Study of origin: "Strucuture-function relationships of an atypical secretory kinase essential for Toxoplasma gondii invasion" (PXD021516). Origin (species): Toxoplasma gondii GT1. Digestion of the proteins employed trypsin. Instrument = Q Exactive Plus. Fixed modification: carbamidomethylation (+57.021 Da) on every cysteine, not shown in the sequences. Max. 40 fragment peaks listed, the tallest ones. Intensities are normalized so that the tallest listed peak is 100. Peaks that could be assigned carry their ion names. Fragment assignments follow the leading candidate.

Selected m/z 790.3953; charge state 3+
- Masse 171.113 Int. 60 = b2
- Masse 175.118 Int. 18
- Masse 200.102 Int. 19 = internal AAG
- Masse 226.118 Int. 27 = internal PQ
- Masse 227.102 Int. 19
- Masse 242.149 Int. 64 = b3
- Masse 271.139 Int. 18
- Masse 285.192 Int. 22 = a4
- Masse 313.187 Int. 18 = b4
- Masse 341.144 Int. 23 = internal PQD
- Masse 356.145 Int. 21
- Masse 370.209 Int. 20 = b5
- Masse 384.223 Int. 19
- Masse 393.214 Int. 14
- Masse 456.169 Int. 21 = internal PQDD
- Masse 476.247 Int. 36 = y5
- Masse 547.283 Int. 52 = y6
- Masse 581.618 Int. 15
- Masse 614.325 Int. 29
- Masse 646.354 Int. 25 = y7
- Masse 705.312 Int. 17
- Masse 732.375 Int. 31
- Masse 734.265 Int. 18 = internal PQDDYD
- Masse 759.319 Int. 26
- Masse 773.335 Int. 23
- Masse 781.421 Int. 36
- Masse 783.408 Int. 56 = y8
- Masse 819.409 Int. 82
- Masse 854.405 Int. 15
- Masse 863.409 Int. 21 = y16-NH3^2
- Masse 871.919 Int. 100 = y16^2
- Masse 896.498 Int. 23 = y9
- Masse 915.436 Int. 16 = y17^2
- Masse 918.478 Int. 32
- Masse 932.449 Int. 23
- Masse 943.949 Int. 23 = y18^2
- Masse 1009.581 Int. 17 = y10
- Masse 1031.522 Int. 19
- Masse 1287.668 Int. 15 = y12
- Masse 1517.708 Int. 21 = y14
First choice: AVAAGLGSPQDDYDIIHVAGTNGK, probability 0.99
PTMs: none
Molecular formula: C102H161N29O36
Monoisotopic mass: 2368.1659 Da
Precursor mass error: -0.8 ppm
Bond coverage: 15 of 23
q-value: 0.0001
From protein: Bifunctional protein FolC subfamily protein (TGGT1_271350, S7WCZ6)
Protein positions: 33-56
Organism: Toxoplasma gondii